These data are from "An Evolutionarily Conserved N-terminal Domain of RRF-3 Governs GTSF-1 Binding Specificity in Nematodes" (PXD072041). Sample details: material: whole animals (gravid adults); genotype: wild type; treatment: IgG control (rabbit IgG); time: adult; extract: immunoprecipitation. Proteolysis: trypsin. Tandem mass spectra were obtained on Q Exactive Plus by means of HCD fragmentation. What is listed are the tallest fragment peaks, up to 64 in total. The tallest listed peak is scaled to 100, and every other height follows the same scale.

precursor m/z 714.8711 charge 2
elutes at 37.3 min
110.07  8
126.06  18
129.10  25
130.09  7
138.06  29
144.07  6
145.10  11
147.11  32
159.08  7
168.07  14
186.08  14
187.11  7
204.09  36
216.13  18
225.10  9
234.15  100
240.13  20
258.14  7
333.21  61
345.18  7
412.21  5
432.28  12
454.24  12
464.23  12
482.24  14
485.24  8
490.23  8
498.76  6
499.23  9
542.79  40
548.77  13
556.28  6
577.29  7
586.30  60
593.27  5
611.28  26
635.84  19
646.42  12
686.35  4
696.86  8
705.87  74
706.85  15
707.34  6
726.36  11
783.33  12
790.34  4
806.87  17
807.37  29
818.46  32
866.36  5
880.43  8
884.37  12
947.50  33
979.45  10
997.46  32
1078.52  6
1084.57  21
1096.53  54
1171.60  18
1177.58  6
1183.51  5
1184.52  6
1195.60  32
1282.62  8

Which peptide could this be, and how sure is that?
GTVSHEGDTLVVSK
Estimated confidence: high

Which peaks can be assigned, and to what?
110.07 = imm H, 129.10 = y1-18, 130.09 = y1-17, 147.11 = y1, 159.08 = b2, 187.11 = VS internal, 216.13 = y2-18, 225.10 = SH internal, 234.15 = y2, 240.13 = b3-18, 258.14 = b3, 333.21 = y3, 345.18 = b4, 432.28 = y4, 454.24 = a5, 464.23 = b5-18, 482.24 = b5, 490.23 = b10-18^2+, 499.23 = b10^2+, 542.79 = y10^2+, 548.77 = b11^2+, 577.29 = y11-18^2+, 586.30 = y11^2+, 593.27 = b6-18, 611.28 = b6, 635.84 = y12^2+, 646.42 = y6, 705.87 = precursor-18^2+, 783.33 = b8, 818.46 = y8, 866.36 = b9-18, 884.37 = b9, 947.50 = y9, 979.45 = b10-18, 997.46 = b10, 1078.52 = b11-18, 1084.57 = y10, 1096.53 = b11, 1171.60 = y11, 1177.58 = b12-18, 1195.60 = b12, 1282.62 = b13

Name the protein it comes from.
Glyceraldehyde-3-phosphate dehydrogenase (WBGene00102337, A0A2A6CVU0, Pristionchus pacificus), residues 58 to 71.

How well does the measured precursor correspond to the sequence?
The m/z calculates to 714.8701, so the error is +1.4 ppm.